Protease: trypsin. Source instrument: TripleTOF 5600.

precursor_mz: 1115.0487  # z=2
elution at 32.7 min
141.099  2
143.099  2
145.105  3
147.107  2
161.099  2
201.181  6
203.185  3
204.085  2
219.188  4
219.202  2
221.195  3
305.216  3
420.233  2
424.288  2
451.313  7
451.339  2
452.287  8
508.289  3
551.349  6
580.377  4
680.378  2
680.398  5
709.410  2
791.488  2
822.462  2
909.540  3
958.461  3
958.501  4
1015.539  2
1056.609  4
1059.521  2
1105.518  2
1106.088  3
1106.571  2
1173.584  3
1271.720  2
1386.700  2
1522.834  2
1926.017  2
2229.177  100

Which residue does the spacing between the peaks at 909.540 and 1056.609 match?
Spacing 147.069 -> phenylalanine (F), residue mass 147.068.

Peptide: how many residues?
Its length is 13 residues.

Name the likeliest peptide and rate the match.
(itraq8)-FVEYDTNFSIEEK(itraq8)
P(correct): 0.99

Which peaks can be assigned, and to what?
* 2229.177 = precursor
* 452.287 = b1
* 451.313 = y1
* 551.349 = b2
* 680.398 = b3
* 580.377 = y2
* 1056.609 = y6
* 958.501 = b5
* 1106.088 = precursor-H2O^2
* 1173.584 = b7
* 305.216 = intact tag
* 909.540 = y5
* 709.410 = y3
* 1059.521 = b6
* 424.288 = a1
* 1386.700 = y9
* 1106.571 = precursor-NH3^2

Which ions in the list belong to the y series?
y1, y2, y3, y5, y6 and y9.

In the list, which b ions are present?
b1, b2, b3, b5, b6 and b7.

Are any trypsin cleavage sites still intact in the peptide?
None were missed.

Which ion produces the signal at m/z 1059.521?
At m/z 1059.521 the ion is b6, which denotes the first 6 residues (FVEYDT), charge 1+.